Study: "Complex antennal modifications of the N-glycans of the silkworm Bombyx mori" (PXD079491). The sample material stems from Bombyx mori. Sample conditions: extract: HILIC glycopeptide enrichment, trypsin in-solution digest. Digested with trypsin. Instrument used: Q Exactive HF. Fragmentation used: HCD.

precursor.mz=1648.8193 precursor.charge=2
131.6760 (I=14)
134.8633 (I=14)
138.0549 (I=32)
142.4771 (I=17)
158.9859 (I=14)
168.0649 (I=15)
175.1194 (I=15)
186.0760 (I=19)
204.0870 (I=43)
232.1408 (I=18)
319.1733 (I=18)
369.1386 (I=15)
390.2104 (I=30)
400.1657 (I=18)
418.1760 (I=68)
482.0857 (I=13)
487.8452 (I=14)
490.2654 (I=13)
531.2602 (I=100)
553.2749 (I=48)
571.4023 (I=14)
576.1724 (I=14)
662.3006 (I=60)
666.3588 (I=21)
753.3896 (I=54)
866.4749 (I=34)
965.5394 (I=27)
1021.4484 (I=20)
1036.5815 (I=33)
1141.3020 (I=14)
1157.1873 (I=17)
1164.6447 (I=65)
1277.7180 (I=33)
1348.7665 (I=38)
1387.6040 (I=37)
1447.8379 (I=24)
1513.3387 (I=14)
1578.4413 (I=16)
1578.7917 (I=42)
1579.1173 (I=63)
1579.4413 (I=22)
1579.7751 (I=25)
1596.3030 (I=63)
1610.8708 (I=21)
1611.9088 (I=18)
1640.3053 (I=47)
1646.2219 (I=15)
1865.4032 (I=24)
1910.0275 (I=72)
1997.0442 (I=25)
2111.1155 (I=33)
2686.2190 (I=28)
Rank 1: [+57.0215]-MTQIMFETFNSPAMYVAIQAVLSLYASGR
Match confidence: fair
Precursor neutral mass: 3295.624 Da
Fragment matches:
ion	m/z
y1	175.1194
y2	232.1408
y3	319.1733
y4	390.2104
b3-H2O	400.1657
b3	418.1760
b4	531.2602
y5	553.2749
b5	662.3006
y6	666.3588
y7	753.3896
y8	866.4749
y9	965.5394
b8-H2O	1021.4484
y10	1036.5815
y11	1164.6447
y12	1277.7180
y13	1348.7665
b11	1387.6040
y14	1447.8379
prec-NH3++	1640.3053
y18	1910.0275
y19	1997.0442
y20	2111.1155